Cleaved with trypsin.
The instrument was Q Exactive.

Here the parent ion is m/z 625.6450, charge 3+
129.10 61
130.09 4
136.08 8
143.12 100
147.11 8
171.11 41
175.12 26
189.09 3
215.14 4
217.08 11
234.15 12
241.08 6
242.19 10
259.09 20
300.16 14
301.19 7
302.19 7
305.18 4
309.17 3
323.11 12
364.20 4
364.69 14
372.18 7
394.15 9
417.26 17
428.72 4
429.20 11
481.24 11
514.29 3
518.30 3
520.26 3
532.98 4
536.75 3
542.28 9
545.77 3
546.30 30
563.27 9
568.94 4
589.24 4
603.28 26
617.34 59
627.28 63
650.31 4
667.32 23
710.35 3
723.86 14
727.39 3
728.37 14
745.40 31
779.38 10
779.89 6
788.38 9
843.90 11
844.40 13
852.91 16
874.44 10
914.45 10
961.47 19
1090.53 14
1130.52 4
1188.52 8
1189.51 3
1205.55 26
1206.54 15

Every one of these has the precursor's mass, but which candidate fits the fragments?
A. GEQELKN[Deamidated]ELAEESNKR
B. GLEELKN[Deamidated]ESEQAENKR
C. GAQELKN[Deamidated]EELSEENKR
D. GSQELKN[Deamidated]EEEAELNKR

B

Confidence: very strong, 99%
Fragment assignments: 143.12 (a2); 171.11 (b2); 175.12 (y1); 189.09 (internal-ES-CO); 217.08 (internal-ES); 241.08 (internal-EE-H2O); 242.19 (internal-LK); 259.09 (internal-EE); 300.16 (b3); 309.17 (y5++); 364.20 (y6-H2O++); 364.69 (y6-NH3++); 372.18 (internal-LEE); 417.26 (y3); 428.72 (y7-H2O++); 429.20 (b4); 481.24 (y8++); 514.29 (a5); 536.75 (y9-H2O++); 542.28 (b5); 545.77 (y9++); 546.30 (y4); 568.94 (y14+++); 603.28 (y10++); 617.34 (y5); 667.32 (y11++); 723.86 (y12++); 727.39 (y6-H2O); 728.37 (y6-NH3); 745.40 (y6); 779.38 (y13-H2O++); 788.38 (y13++); 843.90 (y14-H2O++); 844.40 (y14-NH3++); 852.91 (y14++); 874.44 (y7); 914.45 (b8); 961.47 (y8); 1090.53 (y9); 1130.52 (b10); 1188.52 (y10-NH3); 1205.55 (y10)